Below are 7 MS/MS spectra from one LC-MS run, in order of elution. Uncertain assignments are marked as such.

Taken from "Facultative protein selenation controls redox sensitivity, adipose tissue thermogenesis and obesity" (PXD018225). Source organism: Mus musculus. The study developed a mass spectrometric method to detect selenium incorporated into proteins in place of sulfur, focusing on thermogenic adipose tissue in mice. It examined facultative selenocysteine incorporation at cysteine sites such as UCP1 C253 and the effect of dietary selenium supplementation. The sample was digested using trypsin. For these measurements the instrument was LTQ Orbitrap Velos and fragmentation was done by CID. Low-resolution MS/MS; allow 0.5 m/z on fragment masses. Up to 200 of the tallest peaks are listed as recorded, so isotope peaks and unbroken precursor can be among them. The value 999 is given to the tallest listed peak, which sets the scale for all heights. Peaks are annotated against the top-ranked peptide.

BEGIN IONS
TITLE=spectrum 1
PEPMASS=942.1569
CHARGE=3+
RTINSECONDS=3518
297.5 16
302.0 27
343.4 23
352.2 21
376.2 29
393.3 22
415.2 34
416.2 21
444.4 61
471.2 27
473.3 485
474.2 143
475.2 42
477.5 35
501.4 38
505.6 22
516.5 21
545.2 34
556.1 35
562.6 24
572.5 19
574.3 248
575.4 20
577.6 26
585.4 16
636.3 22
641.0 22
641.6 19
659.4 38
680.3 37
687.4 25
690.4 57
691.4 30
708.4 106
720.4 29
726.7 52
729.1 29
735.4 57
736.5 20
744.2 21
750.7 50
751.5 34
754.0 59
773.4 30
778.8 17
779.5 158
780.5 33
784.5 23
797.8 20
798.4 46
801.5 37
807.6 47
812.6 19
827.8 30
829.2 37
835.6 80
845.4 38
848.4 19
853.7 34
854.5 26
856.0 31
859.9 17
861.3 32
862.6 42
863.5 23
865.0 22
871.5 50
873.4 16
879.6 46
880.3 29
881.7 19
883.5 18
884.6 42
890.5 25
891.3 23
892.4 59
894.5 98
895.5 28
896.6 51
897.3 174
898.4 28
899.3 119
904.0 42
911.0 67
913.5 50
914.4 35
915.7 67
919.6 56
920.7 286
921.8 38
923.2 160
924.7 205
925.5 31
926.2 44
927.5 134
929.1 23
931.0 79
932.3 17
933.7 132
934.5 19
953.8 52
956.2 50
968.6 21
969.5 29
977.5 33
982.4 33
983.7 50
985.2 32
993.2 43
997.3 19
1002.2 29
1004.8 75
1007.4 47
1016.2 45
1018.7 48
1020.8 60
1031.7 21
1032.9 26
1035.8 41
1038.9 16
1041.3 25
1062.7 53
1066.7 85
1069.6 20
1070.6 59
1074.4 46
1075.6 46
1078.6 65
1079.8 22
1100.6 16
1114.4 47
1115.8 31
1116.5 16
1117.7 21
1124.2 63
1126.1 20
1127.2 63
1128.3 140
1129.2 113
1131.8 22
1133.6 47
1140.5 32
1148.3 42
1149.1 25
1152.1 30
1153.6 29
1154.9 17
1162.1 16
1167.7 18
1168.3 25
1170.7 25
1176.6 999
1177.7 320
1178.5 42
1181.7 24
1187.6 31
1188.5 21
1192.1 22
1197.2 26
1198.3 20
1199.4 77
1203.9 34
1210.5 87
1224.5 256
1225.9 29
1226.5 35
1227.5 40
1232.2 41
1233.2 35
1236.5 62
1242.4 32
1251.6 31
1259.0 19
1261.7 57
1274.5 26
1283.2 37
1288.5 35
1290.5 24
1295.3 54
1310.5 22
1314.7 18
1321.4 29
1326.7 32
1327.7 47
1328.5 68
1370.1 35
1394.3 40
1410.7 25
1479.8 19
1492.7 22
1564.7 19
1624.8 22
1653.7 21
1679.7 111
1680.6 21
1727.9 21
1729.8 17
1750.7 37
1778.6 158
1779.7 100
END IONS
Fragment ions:
m/z 376.2: y1 +K[+229.1629]
m/z 473.3: y2 +P
m/z 687.4: y4 +DV
m/z 574.3: b4
m/z 924.7: b8
m/z 1153.6: b11 +SAA
m/z 1224.5: b12 +A
m/z 1479.8: b15 +PAS
m/z 1679.7: b17 +EA
m/z 1176.6: b23^2
m/z 927.5: y6-H2O
m/z 474.2: y2 iso1
m/z 575.4: b4 iso1
m/z 925.5: b8 iso1
m/z 1680.6: b17 iso1
What it could be:
#1 [+229.1629]-GGMVPGPVSAAAPASEAAEEEDVPK[+229.1629] 85%
Theoretical neutral mass: 2823.4366 Da
Backbone bonds with an ion: 9 of 24
Precursor neutral mass: 2823.449 Da

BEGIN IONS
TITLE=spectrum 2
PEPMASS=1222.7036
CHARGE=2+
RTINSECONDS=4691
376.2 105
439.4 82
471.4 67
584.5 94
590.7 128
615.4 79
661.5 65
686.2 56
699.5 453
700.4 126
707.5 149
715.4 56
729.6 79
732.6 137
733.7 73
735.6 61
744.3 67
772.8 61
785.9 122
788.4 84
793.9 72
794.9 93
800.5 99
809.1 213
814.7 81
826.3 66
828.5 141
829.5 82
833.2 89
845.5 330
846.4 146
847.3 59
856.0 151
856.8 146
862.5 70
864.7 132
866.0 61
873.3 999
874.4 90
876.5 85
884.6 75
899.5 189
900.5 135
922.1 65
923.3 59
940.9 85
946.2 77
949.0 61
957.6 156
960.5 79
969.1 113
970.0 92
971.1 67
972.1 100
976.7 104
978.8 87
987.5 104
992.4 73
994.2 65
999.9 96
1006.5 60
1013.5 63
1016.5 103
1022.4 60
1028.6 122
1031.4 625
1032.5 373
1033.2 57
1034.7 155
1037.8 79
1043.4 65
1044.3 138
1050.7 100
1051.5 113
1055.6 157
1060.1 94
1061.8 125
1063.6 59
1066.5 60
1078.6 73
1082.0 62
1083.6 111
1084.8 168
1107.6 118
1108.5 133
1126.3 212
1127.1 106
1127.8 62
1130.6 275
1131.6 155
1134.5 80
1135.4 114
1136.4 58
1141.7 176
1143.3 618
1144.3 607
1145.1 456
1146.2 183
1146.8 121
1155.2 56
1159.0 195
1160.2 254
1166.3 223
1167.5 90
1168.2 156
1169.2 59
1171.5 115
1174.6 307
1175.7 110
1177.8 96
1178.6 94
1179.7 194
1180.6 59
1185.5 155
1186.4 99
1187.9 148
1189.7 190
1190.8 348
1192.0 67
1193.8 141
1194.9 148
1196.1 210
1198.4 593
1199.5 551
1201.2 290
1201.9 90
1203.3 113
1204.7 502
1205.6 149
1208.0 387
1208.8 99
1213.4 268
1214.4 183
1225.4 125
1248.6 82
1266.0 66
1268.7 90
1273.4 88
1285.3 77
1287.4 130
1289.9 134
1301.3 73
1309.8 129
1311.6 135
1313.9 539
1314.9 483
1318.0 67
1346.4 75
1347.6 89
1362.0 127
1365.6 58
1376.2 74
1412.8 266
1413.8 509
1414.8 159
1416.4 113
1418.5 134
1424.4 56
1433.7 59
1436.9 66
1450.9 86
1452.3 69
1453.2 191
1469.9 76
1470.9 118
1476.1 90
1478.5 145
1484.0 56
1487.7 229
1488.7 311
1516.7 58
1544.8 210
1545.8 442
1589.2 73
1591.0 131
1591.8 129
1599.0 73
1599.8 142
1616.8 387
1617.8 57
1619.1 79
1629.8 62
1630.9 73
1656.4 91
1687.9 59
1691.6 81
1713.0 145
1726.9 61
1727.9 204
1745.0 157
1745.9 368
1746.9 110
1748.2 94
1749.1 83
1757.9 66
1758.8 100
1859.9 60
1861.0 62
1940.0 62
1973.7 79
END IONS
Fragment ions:
m/z 376.2: y1 +K[+229.1629]
m/z 845.5: y5
m/z 1031.4: y7 +GE
m/z 1130.6: y8 +V
m/z 1487.7: y9 +K[+229.1629]
m/z 1544.8: y10 +G
m/z 1745.0: y12 +EA
m/z 873.3: y12^2
m/z 1859.9: y13 +D
m/z 471.4: b2 +[+229.1629]-QI
m/z 584.5: b3 +L
m/z 699.5: b4 +D
m/z 828.5: b5 +E
m/z 899.5: b6 +A
m/z 1313.9: b8 +GK[+229.1629]
m/z 1412.8: b9 +V
m/z 1940.0: b13
m/z 715.4: y4-NH3
m/z 1013.5: y7-H2O
m/z 1726.9: y12-H2O
m/z 800.5: a5
m/z 1213.4: prec-H2O^2
m/z 700.4: b4 iso1
m/z 829.5: b5 iso1
m/z 846.4: y5 iso1
m/z 900.5: b6 iso1
m/z 1032.5: y7 iso1
m/z 1131.6: y8 iso1
m/z 1314.9: b8 iso1
m/z 1861.0: y13 iso1
What it could be:
#1 [+229.1629]-QILDEAGK[+229.1629]VGELC[+125.0477]AGK[+229.1629] with an M+1 precursor 95%
Theoretical neutral mass: 2442.3761 Da
Backbone bonds with an ion: 11 of 15
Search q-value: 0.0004
Precursor neutral mass: 2443.393 Da (M+1 peak)

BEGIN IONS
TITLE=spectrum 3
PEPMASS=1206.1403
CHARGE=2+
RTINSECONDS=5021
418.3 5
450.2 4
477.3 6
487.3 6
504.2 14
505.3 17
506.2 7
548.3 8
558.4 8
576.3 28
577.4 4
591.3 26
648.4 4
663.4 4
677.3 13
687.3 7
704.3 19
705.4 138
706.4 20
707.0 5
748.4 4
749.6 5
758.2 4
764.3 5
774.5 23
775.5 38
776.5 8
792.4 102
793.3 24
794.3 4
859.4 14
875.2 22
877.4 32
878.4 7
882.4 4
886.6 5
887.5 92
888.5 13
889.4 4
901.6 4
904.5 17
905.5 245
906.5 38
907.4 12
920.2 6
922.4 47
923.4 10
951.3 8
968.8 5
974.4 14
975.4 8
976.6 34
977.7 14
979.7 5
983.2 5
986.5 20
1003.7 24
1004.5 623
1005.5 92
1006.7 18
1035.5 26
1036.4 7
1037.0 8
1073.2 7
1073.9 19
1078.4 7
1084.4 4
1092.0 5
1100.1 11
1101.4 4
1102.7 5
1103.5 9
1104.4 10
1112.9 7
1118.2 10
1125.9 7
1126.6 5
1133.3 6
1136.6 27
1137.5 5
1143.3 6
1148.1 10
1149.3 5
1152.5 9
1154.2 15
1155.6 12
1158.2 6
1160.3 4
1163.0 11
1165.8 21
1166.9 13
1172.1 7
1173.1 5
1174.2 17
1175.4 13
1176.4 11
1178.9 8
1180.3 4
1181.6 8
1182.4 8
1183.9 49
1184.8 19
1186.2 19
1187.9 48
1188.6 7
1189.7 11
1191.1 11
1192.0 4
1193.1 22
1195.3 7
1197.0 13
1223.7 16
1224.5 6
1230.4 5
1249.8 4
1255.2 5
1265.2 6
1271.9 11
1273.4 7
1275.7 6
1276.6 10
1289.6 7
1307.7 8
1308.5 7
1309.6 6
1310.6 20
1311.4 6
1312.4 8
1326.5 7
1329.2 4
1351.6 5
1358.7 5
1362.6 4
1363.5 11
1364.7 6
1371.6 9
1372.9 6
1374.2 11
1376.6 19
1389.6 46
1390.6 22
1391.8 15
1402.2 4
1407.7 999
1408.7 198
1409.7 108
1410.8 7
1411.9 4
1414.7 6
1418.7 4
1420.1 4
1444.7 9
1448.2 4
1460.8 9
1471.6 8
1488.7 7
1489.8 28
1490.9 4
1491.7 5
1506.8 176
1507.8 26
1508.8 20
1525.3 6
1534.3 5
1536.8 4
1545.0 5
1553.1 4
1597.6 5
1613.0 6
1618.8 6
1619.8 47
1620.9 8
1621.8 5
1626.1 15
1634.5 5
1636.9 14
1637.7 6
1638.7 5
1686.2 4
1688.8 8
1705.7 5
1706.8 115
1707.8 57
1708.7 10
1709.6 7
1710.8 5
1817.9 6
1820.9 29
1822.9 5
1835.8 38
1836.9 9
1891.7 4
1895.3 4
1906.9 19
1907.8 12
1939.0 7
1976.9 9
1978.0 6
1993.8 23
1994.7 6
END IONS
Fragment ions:
m/z 591.3: y6
m/z 775.5: y8 +AL
m/z 922.4: y9 +F
m/z 1035.5: y10 +I
m/z 1136.6: y11 +T
m/z 1310.6: y13 +SS
m/z 1407.7: y14 +P
m/z 1506.8: y15 +V
m/z 1619.8: y16 +L
m/z 1706.8: y17 +S
m/z 1835.8: y18 +E
m/z 576.3: b4
m/z 705.4: b5 +E
m/z 792.4: b6 +S
m/z 905.5: b7 +L
m/z 1004.5: b8 +V
m/z 1820.9: b16
m/z 1389.6: y14-H2O
m/z 774.5: b6-H2O
m/z 887.5: b7-H2O
m/z 877.4: a7
m/z 976.6: a8
m/z 577.4: b4 iso1
m/z 706.4: b5 iso1
m/z 776.5: y8 iso1
m/z 793.3: b6 iso1
m/z 888.5: b7-H2O iso1
m/z 906.5: b7 iso1
m/z 923.4: y9 iso1
m/z 1005.5: b8 iso1
m/z 1036.4: y10 iso1
m/z 1137.5: y11 iso1
m/z 1311.4: y13 iso1
m/z 1408.7: y14 iso1
m/z 1507.8: y15 iso1
m/z 1620.9: y16 iso1
m/z 1836.9: y18 iso1
What it could be:
#1 [+229.1629]-STSAESLVPSSTIFALSSGQGR 99%
Theoretical neutral mass: 2410.2543 Da
Backbone bonds with an ion: 11 of 21
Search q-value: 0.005
Precursor neutral mass: 2410.266 Da

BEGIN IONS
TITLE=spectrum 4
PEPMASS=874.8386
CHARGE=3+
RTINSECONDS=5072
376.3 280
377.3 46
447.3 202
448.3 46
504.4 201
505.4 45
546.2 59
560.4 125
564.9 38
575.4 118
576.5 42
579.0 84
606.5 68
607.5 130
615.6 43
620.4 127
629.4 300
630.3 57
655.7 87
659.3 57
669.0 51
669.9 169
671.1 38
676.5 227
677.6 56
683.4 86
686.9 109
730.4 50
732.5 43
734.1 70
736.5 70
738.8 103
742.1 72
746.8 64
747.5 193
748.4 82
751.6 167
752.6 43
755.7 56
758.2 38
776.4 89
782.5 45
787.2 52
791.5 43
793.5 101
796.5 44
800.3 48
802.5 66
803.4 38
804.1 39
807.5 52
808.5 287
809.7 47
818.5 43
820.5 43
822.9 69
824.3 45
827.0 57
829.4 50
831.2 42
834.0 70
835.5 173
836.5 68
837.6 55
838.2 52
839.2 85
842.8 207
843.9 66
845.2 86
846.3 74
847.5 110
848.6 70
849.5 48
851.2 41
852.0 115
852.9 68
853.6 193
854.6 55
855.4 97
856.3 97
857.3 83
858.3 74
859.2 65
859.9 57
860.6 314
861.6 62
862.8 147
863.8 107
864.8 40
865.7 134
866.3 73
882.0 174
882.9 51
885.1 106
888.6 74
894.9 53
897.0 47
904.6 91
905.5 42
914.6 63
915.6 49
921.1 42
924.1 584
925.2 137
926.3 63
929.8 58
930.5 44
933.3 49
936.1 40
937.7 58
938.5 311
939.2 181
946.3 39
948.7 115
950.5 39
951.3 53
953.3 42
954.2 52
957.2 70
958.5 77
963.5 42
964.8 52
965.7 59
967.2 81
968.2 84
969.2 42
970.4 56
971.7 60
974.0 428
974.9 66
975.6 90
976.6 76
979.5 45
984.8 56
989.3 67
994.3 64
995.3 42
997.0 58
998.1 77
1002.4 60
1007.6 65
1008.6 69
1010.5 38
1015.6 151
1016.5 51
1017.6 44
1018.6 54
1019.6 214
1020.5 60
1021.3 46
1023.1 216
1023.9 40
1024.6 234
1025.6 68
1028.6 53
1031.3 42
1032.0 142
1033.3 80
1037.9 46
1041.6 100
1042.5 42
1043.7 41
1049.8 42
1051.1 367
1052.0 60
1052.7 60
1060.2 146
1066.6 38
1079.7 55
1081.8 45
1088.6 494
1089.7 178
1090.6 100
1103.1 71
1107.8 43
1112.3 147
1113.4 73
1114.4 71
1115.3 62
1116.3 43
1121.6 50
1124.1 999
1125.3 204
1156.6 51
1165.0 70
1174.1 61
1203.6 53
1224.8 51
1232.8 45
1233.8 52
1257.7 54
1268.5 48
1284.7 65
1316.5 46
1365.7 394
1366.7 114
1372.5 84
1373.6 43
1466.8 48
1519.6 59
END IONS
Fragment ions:
m/z 376.3: y1 +K[+229.1629]
m/z 447.3: y2 +A
m/z 504.4: y3 +G
m/z 575.4: y4 +A
m/z 676.5: y5 +T
m/z 747.5: y6 +A
m/z 860.6: y7 +L
m/z 1007.6: y8 +F
m/z 1284.7: y10 +YN
m/z 620.4: b7^2
m/z 669.9: b8^2 +V
m/z 751.6: b9^2 +Y
m/z 808.5: b10^2 +N
m/z 882.0: b11^2 +F
m/z 938.5: b12^2 +L
m/z 974.0: b13^2 +A
m/z 1024.6: b14^2 +T
m/z 1060.2: b15^2 +A
m/z 1088.6: b16^2 +G
m/z 1124.1: b17^2 +A
m/z 1015.6: b14-H2O^2
m/z 1051.1: b15-H2O^2
m/z 377.3: y1 iso1
m/z 448.3: y2 iso1
m/z 505.4: y3 iso1
m/z 576.5: y4 iso1
m/z 677.6: y5 iso1
m/z 748.4: y6 iso1
m/z 861.6: y7 iso1
What it could be:
#1 [+229.1629]-AK[+229.1629]D[-18.0106]INQEVYNFLATAGAK[+229.1629] 60%
#2 [+229.1629]-AK[+229.1629]DINQE[-18.0106]VYNFLATAGAK[+229.1629] 25%
Precursor neutral mass: 2621.494 Da

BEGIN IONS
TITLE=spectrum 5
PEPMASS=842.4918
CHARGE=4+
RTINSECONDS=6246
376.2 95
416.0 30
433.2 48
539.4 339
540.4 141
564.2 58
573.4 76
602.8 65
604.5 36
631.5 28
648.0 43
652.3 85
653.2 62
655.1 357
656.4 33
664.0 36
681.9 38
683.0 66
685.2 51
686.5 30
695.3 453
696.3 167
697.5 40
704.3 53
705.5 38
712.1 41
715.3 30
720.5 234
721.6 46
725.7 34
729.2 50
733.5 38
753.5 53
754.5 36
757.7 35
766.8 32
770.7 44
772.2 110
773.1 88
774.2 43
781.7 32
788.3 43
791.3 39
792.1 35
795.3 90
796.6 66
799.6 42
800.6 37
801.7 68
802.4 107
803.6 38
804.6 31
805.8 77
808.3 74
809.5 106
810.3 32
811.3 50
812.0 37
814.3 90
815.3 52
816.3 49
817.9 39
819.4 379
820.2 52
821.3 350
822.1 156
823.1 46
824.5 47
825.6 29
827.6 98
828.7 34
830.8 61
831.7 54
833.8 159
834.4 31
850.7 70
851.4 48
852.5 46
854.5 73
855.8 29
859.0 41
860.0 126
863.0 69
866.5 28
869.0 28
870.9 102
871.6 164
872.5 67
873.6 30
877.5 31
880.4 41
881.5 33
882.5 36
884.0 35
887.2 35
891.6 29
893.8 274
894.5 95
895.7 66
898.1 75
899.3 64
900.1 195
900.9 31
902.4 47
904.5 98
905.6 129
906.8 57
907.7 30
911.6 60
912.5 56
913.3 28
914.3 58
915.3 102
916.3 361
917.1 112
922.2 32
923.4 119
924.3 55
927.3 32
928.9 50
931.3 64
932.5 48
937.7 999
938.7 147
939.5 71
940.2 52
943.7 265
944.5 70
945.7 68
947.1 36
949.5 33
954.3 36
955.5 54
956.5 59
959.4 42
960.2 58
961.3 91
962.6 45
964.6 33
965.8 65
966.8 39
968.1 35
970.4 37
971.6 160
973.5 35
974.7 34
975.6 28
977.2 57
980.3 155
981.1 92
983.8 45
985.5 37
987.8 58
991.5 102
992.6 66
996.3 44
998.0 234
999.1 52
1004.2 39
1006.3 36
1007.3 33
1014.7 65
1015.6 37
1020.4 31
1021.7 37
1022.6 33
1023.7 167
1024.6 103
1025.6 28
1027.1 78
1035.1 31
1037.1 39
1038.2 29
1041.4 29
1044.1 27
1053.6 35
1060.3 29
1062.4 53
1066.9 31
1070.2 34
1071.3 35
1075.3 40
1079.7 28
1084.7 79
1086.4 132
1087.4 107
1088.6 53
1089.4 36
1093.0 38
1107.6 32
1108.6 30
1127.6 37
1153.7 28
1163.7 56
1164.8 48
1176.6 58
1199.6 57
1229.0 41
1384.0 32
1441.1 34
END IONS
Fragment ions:
m/z 376.2: y1 +K[+229.1629]
m/z 539.4: y2 +Y
m/z 652.3: y3 +I
m/z 753.5: y4 +T
m/z 911.6: y6 +GT
m/z 772.2: b11^2
m/z 821.3: b12^2 +V
m/z 870.9: b13^2 +V
m/z 980.3: b15^2 +SM
m/z 1023.7: b16^2 +S
m/z 894.5: y6-NH3
m/z 905.6: b14-H2O^2
m/z 540.4: y2 iso1
What it could be:
#1 [+229.1629]-EK[+229.1629]ISALQSAGVVVSMSPAQLGTTIYK[+229.1629] with an M+1 precursor 85%
Theoretical neutral mass: 3364.9248 Da
Backbone bonds with an ion: 10 of 25
Precursor neutral mass: 3365.938 Da (M+1 peak)

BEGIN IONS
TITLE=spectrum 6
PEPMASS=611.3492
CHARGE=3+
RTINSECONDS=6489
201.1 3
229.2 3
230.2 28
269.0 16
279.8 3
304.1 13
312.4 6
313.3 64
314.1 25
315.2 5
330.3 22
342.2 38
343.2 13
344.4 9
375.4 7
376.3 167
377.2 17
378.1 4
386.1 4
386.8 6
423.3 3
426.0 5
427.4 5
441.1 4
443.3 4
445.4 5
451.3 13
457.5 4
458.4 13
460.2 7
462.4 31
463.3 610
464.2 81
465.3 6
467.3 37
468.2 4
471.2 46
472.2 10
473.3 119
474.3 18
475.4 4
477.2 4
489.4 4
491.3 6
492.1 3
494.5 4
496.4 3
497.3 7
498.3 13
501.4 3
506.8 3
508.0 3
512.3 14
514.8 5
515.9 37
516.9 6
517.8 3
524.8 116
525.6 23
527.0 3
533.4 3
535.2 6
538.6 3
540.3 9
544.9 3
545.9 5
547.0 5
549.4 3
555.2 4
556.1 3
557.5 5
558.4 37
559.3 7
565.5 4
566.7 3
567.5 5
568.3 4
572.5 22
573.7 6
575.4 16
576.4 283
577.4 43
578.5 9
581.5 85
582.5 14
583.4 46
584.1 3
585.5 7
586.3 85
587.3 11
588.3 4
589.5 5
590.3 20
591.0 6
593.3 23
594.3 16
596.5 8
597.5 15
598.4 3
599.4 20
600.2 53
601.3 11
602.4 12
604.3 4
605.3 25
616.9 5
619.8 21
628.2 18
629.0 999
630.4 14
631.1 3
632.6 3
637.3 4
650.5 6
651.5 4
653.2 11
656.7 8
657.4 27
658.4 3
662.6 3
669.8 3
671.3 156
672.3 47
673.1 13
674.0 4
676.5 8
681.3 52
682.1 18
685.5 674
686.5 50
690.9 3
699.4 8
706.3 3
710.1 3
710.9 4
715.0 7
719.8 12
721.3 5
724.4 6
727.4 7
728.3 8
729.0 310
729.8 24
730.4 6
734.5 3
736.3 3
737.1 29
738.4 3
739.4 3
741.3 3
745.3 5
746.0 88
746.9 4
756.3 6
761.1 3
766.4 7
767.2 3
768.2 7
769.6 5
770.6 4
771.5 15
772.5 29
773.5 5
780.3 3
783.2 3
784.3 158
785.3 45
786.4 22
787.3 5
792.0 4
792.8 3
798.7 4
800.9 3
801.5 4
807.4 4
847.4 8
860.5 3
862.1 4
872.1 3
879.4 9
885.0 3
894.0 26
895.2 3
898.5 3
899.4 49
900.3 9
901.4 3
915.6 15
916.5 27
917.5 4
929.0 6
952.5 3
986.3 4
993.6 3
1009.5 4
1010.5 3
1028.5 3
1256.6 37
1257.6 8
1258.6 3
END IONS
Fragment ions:
m/z 376.3: y1 +K[+229.1629]
m/z 463.3: y2 +S
m/z 576.4: y3 +L
m/z 467.3: y4^2 +K[+229.1629]
m/z 524.8: y5^2 +D
m/z 581.5: y6^2 +I
m/z 681.3: y8^2 +EA
m/z 746.0: y9^2 +E
m/z 342.2: b2 +C[+125.0477]I
m/z 471.2: b3 +E
m/z 600.2: b4 +E
m/z 671.3: b5 +A
m/z 784.3: b6 +I
m/z 899.4: b7 +D
m/z 1256.6: b8 +K[+229.1629]
m/z 629.0: b8^2
m/z 685.5: b9^2 +L
m/z 729.0: b10^2 +S
m/z 558.4: y3-H2O
m/z 515.9: y5-H2O^2
m/z 572.5: y6-H2O^2
m/z 737.1: y9-H2O^2
m/z 377.2: y1 iso1
m/z 464.2: y2 iso1
m/z 472.2: b3 iso1
m/z 559.3: y3-H2O iso1
m/z 577.4: y3 iso1
m/z 601.3: b4 iso1
m/z 672.3: b5 iso1
m/z 785.3: b6 iso1
m/z 900.3: b7 iso1
m/z 1257.6: b8 iso1
What it could be:
#1 C[+125.0477]IEEAIDK[+229.1629]LSK[+229.1629] 99%
Theoretical neutral mass: 1831.0167 Da
Backbone bonds with an ion: 9 of 10
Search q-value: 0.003
Precursor neutral mass: 1831.026 Da

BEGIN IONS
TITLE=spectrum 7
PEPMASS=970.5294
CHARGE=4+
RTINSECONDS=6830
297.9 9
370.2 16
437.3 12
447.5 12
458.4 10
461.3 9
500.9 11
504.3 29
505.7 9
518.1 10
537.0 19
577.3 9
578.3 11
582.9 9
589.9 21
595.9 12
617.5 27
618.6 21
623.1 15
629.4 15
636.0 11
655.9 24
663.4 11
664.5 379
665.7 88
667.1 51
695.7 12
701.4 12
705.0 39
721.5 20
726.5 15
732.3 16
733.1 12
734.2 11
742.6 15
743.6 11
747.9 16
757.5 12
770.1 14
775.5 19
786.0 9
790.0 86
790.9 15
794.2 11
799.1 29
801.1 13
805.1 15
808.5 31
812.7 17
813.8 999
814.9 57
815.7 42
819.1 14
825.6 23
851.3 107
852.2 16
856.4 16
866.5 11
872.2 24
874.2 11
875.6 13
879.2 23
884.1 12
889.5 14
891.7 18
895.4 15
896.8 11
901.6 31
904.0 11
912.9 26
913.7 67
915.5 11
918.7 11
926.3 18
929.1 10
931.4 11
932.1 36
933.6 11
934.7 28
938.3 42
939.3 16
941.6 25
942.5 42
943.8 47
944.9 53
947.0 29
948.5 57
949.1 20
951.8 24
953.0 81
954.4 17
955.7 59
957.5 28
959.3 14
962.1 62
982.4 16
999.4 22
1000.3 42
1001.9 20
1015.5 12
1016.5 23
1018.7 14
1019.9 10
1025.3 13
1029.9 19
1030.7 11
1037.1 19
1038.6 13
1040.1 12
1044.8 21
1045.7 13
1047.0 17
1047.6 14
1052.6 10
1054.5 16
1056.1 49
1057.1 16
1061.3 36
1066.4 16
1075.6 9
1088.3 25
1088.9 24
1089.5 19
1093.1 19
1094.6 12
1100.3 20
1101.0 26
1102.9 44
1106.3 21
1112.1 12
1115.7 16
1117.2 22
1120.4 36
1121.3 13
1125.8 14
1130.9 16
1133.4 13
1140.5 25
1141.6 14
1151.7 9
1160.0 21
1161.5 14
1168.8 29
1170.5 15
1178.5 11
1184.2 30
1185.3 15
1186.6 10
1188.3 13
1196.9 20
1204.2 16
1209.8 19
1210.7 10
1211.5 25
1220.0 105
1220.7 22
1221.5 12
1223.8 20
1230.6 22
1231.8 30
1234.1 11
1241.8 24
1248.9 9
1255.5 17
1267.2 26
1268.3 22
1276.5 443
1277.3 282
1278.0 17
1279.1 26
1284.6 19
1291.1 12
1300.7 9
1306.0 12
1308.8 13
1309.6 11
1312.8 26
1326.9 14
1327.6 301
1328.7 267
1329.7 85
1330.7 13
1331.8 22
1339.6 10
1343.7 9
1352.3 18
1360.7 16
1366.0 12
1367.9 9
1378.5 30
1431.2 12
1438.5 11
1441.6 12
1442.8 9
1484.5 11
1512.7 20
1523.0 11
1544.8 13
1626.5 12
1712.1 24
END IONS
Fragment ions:
m/z 504.3: y2 +QK[+229.1629]
m/z 617.5: y3 +L
m/z 1230.6: y8
m/z 1327.6: y9 +P
m/z 664.5: y9^2
m/z 813.8: b9^2
m/z 1056.1: b13^2
m/z 1184.2: b15^2 +QQ
m/z 1220.0: b16^2 +A
m/z 1276.5: b17^2 +L
m/z 1328.7: y9 iso1
What it could be:
#1 [+229.1629]-EVQK[+229.1629]ENEFYMQLLQQALPPEQQMLQK[+229.1629] with an M+1 precursor 85%
Theoretical neutral mass: 3877.0727 Da
Backbone bonds with an ion: 8 of 25
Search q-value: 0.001
Precursor neutral mass: 3878.088 Da (M+1 peak)